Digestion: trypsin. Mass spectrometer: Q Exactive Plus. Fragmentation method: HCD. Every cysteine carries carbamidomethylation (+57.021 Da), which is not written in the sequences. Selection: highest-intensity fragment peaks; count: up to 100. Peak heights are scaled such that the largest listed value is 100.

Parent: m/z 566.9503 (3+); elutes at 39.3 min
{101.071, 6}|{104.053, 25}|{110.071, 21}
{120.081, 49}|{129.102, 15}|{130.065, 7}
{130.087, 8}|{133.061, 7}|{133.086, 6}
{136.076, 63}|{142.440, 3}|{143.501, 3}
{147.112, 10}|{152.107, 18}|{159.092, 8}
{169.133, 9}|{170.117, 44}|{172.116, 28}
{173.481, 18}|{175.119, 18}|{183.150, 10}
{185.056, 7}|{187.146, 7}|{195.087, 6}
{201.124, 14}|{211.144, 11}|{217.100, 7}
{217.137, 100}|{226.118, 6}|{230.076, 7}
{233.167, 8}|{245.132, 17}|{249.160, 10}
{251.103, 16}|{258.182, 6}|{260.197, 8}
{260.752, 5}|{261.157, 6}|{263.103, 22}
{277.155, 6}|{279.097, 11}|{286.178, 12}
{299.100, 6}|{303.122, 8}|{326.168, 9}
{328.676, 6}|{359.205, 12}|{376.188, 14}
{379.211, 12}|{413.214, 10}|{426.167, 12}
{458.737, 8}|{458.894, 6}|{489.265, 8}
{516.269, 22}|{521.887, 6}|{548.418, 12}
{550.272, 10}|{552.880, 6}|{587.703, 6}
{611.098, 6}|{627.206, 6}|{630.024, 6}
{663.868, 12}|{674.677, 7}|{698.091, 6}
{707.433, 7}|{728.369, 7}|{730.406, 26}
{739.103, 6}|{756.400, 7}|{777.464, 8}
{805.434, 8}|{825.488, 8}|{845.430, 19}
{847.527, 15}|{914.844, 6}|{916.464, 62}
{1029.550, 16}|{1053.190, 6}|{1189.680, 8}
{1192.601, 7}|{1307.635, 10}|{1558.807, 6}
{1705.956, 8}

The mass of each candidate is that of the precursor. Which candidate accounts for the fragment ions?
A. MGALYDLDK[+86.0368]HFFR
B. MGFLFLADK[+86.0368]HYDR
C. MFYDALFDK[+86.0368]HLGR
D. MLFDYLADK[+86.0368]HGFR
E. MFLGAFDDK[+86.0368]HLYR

D, i.e. MLFDYLADK[+86.0368]HGFR.

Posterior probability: 0.90
Identified fragments:
217.137,a(2)
136.076,immonium Y
916.464,y(7)
120.081,immonium F
730.406,y(5)
104.053,immonium M
263.103,internal FD
516.269,y(4)
110.071,immonium H
845.430,y(6)
175.119,y(1)
245.132,b(2)
1029.550,y(8)
251.103,internal DY-CO
376.188,internal LFD
379.211,y(3)
426.167,internal FDY
279.097,internal DY
1307.635,y(10)
249.160,internal YL-CO
458.737,y(7)++
1192.601,y(9)
277.155,internal YL
195.087,internal HG